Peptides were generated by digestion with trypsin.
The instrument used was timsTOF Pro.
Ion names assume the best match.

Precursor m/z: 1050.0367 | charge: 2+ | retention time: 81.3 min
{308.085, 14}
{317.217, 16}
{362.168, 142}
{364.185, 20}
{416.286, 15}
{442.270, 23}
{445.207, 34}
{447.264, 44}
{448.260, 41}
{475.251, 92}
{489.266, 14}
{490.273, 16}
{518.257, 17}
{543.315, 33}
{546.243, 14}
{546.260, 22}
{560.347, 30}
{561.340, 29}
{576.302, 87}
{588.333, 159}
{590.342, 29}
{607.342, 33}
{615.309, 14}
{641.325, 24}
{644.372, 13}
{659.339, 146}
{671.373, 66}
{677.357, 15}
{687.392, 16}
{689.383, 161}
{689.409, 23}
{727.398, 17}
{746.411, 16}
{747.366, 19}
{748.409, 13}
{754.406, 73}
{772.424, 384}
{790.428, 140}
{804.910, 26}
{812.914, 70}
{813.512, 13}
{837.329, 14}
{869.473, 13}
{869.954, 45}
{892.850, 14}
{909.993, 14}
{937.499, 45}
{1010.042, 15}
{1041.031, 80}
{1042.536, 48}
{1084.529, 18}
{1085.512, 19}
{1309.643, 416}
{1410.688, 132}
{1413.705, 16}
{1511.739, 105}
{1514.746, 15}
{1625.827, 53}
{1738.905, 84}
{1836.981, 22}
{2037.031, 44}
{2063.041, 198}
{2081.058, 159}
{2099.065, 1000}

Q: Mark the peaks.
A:
m/z 317.217: y3
m/z 362.168: b3
m/z 416.286: y4
m/z 475.251: b4
m/z 588.333: b5
m/z 671.373: b6-H2O
m/z 687.392: y7
m/z 689.383: b6
m/z 747.366: y14-H2O^2
m/z 772.424: b7-H2O
m/z 790.428: b7
m/z 812.914: y15^2
m/z 909.993: y17-H2O^2
m/z 937.499: y9
m/z 1041.031: precursor-H2O^2
m/z 1084.529: y10
m/z 1309.643: y12
m/z 1410.688: y13
m/z 1511.739: b13
m/z 1836.981: y17
m/z 2099.065: precursor

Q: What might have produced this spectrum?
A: FDVILTTPQM[+15.9949]YSVGDVGLK - very high